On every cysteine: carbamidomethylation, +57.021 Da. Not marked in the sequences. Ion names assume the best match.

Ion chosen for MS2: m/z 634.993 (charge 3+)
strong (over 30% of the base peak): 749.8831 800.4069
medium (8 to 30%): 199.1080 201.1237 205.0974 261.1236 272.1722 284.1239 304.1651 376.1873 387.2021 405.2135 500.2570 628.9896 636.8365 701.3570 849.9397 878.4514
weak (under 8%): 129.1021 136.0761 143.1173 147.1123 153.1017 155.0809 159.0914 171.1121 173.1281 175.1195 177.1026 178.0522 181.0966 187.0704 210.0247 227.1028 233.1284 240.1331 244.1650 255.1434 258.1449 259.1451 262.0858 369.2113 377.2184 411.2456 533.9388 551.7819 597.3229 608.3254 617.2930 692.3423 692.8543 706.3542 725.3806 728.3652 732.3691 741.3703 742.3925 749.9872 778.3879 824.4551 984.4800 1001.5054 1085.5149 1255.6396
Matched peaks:
ion	m/z
y12^2+	749.8831
y13^2+	800.4069
b2	205.0974
b4	405.2135
y10^2+	636.8365
y15^2+	878.4514
int. TP	199.1080
int. VT	201.1237
b3	304.1651
b4-H2O	387.2021
y2	272.1722
y14^2+	849.9397
prec-H2O^3+	628.9896
int. PEG	284.1239
y11^2+	701.3570
y13^3+	533.9388
int. PE	227.1028
a2	177.1026
y1	175.1195
int. GVT	258.1449
y12-NH3^2+	741.3703
int. GVT-H2O	240.1331
y5-NH3	725.3806
int. GL	171.1121
y8^2+	551.7819
int. VT-CO	173.1281
y4-NH3	597.3229
y6-NH3	824.4551
int. GL-CO	143.1173
y7-NH3	984.4800
y2-NH3	255.1434
int. EG	187.0704
y7	1001.5054
y10-NH3	1255.6396
a4	377.2184
W immonium	159.0914
int. TP-H2O	181.0966
int. TC	262.0858
y9^2+	608.3254
y3-NH3	411.2456
First choice: FGVTPEGLTCVQWRPR, probability 99%
Mods: only the fixed ones; Calculated monoisotopic mass: 1901.9570 Da; Matched intensity: 80%; From protein: Proteasomal ubiquitin receptor ADRM1 homolog (adrm1-1, Q556N5); Taxon: Dictyostelium discoideum; Measured neutral mass: 1901.957 Da; Order not shown by the fragments: C10-R14

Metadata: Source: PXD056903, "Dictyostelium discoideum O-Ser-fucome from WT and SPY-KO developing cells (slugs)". The origin of the sample is Dictyostelium discoideum. Recorded for this sample: strain: AX3; genotype: wild type; treatment: immunoprecipitation with anti-O-Ser-fucose antibody; extract: anti-FOS immunoprecipitate. The proteins had been digested by trypsin. Instrument = Q Exactive Plus; fragmentation = HCD.